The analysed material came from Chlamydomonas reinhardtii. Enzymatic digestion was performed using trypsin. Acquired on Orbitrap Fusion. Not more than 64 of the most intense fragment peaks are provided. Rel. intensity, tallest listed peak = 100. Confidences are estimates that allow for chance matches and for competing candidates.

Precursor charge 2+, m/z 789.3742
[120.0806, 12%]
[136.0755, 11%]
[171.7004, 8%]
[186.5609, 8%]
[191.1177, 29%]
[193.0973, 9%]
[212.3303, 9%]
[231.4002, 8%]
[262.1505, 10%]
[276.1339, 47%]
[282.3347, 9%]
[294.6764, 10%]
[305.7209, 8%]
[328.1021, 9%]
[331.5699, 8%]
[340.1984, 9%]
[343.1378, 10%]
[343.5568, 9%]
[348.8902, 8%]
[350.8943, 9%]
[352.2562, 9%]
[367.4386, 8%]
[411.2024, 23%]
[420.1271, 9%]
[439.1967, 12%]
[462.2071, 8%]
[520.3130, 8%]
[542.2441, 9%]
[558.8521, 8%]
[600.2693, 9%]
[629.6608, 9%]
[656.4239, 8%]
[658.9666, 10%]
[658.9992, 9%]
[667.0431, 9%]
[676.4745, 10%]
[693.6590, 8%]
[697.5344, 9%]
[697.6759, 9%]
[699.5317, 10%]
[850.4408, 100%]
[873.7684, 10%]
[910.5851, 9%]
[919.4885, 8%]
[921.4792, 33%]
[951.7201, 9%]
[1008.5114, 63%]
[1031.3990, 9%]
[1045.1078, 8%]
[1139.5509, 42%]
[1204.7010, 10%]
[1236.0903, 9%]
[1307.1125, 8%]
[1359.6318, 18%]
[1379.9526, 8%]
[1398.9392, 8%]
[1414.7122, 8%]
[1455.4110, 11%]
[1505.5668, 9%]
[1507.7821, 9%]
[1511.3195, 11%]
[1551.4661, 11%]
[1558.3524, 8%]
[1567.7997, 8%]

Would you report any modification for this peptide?
None.

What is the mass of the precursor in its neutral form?
The m/z less the proton mass (1.00728), all multiplied by 2, is 1576.734 Da.

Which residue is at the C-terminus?
Arginine, R.

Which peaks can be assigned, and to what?
m/z 262.1505: y2+
m/z 850.4408: y7+
m/z 921.4792: y8+
m/z 1008.5114: y9+
m/z 1139.5509: y10+
m/z 1359.6318: y12+
m/z 276.1339: b3+
m/z 439.1967: b4+
m/z 191.1177: a2+
m/z 411.2024: a4+
m/z 120.0806: Imm-F
m/z 136.0755: Imm-Y

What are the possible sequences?
AFGYMSAPNTYISR - 99%

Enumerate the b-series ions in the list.
b3 and b4.

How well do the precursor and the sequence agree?
The computed m/z is 789.3745; the error is therefore -0.4 ppm.